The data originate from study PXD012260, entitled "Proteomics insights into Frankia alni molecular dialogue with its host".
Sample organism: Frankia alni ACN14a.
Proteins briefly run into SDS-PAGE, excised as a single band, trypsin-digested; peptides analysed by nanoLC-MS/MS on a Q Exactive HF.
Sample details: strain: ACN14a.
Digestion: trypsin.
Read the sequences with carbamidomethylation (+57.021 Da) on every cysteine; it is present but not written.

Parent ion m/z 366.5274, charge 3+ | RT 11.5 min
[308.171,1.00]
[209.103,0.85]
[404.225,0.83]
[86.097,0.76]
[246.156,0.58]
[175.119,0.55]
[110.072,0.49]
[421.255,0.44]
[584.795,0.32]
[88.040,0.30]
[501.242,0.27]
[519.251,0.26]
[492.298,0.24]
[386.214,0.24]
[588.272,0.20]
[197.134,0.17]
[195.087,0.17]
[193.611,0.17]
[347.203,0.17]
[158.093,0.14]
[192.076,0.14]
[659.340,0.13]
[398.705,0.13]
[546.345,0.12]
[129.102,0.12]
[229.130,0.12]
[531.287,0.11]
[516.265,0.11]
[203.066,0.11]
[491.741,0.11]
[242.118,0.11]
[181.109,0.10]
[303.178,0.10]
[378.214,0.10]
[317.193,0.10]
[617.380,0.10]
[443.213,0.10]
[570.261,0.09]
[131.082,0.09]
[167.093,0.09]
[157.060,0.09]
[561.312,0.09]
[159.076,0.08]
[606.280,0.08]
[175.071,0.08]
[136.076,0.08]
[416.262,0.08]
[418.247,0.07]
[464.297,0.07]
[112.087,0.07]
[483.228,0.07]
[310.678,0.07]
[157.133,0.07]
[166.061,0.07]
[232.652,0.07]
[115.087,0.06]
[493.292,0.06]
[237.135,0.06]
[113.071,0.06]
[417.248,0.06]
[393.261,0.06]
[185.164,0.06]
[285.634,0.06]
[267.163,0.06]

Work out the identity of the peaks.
{"L/I immonium": 86.10, "D immonium": 88.04, "H immonium": 110.07, "R-NH3 immonium": 112.09, "internal-AS-CO": 131.08, "y1-NH3": 158.09, "internal-AS": 159.08, "internal-SD-CO": 175.07, "y1": 175.12, "a2": 181.11, "y4-H2O²⁺": 193.61, "internal-SD": 203.07, "b2": 209.10, "y2-NH3": 229.13, "internal-HV": 237.14, "y2": 246.16, "b3": 308.17, "y3": 347.20, "y4-H2O": 386.21, "a4": 393.26, "y4": 404.23, "b4": 421.26, "a5": 464.30, "b5": 492.30, "y5-H2O": 501.24, "y5": 519.25, "b6-H2O": 561.31, "y6-H2O": 588.27, "y6": 606.28}

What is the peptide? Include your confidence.
AHVLASDGTAR
Confidence in the match: 99%

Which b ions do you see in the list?
b2, b3, b4 and b5.